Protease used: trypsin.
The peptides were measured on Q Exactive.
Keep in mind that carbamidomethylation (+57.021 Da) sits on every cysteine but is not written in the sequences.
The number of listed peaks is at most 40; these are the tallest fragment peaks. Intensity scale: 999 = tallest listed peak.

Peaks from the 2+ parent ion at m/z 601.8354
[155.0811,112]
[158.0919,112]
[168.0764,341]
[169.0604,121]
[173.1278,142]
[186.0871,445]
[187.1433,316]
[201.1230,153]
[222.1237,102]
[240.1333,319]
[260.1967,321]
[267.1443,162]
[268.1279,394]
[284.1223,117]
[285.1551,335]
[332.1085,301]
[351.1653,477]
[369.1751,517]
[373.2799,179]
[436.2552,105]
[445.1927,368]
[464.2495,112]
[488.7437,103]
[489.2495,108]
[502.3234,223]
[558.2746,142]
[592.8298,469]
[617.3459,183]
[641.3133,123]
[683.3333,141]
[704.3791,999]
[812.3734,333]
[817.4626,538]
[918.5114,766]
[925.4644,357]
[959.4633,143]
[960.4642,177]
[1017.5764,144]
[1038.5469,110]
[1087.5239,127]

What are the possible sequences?
QGVTLSDELLK
Confidence in the match: 99%

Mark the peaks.
158.0919 -> a2, 168.0764 -> b2-H2O, 169.0604 -> b2-NH3, 173.1278 -> internal VT-CO, 186.0871 -> b2, 201.1230 -> internal VT, 260.1967 -> y2, 267.1443 -> b3-H2O, 268.1279 -> b3-NH3, 285.1551 -> b3, 332.1085 -> internal SDE, 369.1751 -> b4-NH3, 373.2799 -> y3, 445.1927 -> internal LSDE, 502.3234 -> y4, 592.8298 -> p-H2O++, 617.3459 -> y5, 683.3333 -> b7-H2O, 704.3791 -> y6, 812.3734 -> b8-H2O, 817.4626 -> y7, 918.5114 -> y8, 925.4644 -> b9-H2O, 1017.5764 -> y9, 1038.5469 -> b10-H2O